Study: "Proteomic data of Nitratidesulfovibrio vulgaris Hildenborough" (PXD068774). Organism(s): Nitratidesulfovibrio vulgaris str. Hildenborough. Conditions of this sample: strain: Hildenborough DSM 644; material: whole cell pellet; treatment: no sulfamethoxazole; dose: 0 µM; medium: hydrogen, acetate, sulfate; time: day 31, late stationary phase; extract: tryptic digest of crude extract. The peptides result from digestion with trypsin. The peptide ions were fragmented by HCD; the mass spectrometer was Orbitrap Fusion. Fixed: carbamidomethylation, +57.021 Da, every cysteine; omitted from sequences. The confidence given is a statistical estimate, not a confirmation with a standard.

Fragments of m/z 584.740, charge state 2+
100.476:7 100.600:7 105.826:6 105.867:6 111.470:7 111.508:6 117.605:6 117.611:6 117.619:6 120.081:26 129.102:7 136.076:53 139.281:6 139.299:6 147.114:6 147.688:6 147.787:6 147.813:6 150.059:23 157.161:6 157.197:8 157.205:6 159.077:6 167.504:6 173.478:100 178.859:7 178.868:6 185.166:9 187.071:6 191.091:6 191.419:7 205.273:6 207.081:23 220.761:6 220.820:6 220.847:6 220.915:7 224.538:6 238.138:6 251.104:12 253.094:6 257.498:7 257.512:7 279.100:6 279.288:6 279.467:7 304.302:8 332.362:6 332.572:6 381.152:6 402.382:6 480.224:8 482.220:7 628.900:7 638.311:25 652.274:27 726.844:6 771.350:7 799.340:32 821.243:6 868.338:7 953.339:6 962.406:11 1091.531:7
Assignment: DHAGVGDFYGM - 99%
PTMs: none; Formula: C51H69N13O17S; Protein: sulfate adenylyltransferase (sat, Q72CI8); Termini: one end was not made by the enzyme
Annotation: 150.06 = y1; 207.08 = y2; 253.09 = b2; 381.15 = b4; 480.22 = b5; 652.27 = b7; 799.34 = b8; 962.41 = b9; 771.35 = a8; 120.08 = imm. F; 136.08 = imm. Y